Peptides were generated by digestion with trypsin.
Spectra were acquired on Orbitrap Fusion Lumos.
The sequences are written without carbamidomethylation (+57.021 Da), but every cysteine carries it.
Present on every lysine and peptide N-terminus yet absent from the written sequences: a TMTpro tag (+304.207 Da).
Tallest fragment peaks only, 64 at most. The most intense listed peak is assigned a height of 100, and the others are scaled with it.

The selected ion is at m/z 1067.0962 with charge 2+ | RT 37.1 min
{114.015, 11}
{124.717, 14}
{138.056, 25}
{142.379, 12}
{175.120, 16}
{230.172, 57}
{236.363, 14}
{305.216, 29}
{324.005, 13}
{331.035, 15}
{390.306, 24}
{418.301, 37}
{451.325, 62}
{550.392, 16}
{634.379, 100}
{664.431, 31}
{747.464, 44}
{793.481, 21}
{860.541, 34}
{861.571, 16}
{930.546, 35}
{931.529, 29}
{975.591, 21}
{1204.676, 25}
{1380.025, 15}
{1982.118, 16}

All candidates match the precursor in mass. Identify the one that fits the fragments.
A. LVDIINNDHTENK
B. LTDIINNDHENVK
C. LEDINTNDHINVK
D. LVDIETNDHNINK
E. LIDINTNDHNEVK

It's B: LTDIINNDHENVK. b and y ion matches: 2 for A, 9 for B, 4 for C, 2 for D and 5 for E.

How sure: very strong, 99%
Peak identities:
  451.325 y1
  550.392 y2
  664.431 y3
  793.481 y4
  930.546 y5
  418.301 b1
  634.379 b3
  747.464 b4
  860.541 b5
  390.306 a1
  305.216 cleaved tag